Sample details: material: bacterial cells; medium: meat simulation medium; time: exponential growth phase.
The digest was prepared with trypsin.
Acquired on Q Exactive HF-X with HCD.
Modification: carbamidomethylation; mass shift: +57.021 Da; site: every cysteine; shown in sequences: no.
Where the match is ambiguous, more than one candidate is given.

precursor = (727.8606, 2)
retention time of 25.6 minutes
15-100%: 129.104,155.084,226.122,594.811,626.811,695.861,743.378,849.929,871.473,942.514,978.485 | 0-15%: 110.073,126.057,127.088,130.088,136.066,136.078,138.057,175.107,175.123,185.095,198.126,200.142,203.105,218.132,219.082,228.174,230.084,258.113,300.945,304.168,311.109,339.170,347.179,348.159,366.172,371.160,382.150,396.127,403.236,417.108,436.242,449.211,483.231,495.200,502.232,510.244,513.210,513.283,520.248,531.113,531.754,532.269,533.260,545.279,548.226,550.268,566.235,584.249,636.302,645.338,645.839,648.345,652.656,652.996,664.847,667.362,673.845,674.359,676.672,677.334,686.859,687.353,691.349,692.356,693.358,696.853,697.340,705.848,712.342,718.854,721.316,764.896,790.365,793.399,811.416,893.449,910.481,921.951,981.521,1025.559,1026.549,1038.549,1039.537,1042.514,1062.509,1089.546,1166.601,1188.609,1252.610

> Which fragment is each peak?
y1 (175.123), y2 (304.168), y3 (403.236), y6 (743.378), y7 (871.473), y7²⁺ (436.242), y8 (942.514), y9 (1089.546), y9²⁺ (545.279), y10 (1252.610), y10²⁺ (626.811), y11²⁺ (677.334), b2 (203.105), b3 (366.172), b4 (513.210), b5 (584.249), b6 (712.342), y9-CH4SO²⁺ (513.283), y10-CH4SO (1188.609), y10-CH4SO²⁺ (594.811), y11-CH4SO²⁺ (645.338), b2-H2O (185.095), b3-H2O (348.159), b4-CH4SO (449.211), b4-H2O (495.200), b5-CH4SO (520.248), b5-H2O (566.235), b6-CH4SO (648.345), a2 (175.107), prec-CH4SO²⁺ (695.861), prec-H2O²⁺ (718.854), internal M(ox)AK (347.179), internal YM(ox)A (382.150), internal YM(ox)AK (510.244), immonium Y (136.078), y11-CH4SO²⁺ 13C (645.839)

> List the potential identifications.
TTYM(ox)AKPNEVER
Confidence: 99%
Other contenders: -